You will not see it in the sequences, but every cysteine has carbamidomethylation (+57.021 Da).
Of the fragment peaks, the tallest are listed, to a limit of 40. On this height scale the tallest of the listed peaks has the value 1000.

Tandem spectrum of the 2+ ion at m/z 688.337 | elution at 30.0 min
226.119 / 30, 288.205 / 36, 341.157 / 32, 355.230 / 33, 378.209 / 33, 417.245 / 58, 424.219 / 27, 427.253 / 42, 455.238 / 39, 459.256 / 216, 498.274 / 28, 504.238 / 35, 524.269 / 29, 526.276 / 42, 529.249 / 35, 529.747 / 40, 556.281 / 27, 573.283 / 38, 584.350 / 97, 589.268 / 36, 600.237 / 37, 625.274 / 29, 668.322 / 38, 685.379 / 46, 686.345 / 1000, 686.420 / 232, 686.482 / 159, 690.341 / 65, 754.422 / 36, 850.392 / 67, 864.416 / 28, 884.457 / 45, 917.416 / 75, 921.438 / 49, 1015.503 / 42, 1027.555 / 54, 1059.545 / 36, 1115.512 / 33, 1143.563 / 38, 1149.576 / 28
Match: IFGHAFEDPQSK
Match probability: 90%
Close rivals: none close
Mods: none
Intensity explained: 18%
Stretches of unproven order: I1-F2, F6-D8, P9-K12
Peak annotations: 459.256 [y4] | 850.392 [y7] | 921.438 [y8] | 529.747 [y9^2] | 1115.512 [y10] | 455.238 [b4] | 526.276 [b5] | 917.416 [b8]

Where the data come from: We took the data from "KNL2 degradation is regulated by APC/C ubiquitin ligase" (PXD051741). Sample: Arabidopsis thaliana. Conditions of this sample: extract: IgG bead affinity purification, in-gel tryptic digest. Protease: trypsin. Instrument: maXis.